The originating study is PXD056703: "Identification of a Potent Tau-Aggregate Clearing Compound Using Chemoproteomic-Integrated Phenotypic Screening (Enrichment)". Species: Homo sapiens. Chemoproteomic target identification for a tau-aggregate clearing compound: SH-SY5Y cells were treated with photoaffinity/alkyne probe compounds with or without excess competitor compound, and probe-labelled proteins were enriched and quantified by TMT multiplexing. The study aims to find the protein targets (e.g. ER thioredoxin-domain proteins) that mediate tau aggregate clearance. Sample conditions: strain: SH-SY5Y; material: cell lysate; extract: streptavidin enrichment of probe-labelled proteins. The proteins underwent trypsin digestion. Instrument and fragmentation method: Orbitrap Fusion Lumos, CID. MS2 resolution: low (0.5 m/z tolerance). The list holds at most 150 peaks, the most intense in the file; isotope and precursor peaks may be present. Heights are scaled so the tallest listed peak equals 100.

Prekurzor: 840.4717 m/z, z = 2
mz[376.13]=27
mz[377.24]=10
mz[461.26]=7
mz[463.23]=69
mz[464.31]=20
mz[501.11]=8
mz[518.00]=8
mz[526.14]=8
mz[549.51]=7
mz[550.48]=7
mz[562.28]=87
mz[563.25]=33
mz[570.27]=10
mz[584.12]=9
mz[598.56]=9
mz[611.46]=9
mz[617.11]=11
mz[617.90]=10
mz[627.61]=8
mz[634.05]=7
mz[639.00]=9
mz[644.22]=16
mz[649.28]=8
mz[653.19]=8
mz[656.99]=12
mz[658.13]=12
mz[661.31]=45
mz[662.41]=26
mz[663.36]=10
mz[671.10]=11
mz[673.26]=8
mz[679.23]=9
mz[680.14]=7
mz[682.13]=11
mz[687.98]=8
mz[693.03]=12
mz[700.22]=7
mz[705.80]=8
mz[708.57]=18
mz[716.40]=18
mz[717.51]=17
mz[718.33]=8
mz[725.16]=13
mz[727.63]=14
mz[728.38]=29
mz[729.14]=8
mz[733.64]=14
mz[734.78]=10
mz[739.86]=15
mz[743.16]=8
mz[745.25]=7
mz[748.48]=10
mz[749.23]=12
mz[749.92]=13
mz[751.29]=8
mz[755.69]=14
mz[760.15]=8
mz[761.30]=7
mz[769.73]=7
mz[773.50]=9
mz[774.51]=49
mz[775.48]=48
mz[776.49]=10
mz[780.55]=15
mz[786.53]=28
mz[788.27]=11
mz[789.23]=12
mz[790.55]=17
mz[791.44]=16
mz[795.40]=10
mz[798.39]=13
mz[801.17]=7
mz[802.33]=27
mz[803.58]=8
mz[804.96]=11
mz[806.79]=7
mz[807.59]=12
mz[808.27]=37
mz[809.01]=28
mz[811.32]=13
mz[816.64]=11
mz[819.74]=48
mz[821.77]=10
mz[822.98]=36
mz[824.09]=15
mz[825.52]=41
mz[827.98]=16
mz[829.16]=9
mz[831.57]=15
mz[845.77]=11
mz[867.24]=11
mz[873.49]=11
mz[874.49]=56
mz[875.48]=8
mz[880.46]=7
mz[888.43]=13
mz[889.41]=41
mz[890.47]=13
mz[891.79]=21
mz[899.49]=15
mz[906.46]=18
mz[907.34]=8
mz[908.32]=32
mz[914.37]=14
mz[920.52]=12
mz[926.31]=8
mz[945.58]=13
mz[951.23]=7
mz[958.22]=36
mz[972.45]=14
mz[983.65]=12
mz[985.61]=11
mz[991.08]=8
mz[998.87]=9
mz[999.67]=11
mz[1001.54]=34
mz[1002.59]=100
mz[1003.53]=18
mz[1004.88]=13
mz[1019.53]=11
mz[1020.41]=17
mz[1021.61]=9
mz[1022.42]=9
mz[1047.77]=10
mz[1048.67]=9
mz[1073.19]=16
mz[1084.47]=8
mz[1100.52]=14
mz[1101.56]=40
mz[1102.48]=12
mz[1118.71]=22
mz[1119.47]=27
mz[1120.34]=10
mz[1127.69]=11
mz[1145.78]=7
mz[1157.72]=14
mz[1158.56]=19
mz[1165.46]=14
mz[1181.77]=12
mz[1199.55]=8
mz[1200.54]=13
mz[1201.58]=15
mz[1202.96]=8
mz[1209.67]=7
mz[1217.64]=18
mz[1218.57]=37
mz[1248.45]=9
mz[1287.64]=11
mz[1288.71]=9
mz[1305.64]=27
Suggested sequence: TFNC[Carbamidomethyl]GVGAVLVVSK[TMT6plex] [0.99]
Mods: carbamidomethylation on C4 and a TMT 6/10/11-plex tag on K14 | Chemical formula: C72[13C]4H127N18[15N]O21S | Calculated monoisotopic mass: 1678.9279 Da | Error: +0.6 ppm | Cleavages seen: 8 of 13
Labelled peaks:
y3: 562.28
y2: 463.23
y5: 774.51
y4: 661.31
y8: 1001.54
y3 13C: 563.25
y1: 376.13
y2 13C: 464.31
precursor-H2O++: 831.57
y10: 1157.72
y9 or b11-H2O: 1100.52
b12-NH3: 1200.54
b8-H2O: 789.23
y6: 873.49
b6: 679.23
b12-H2O: 1199.55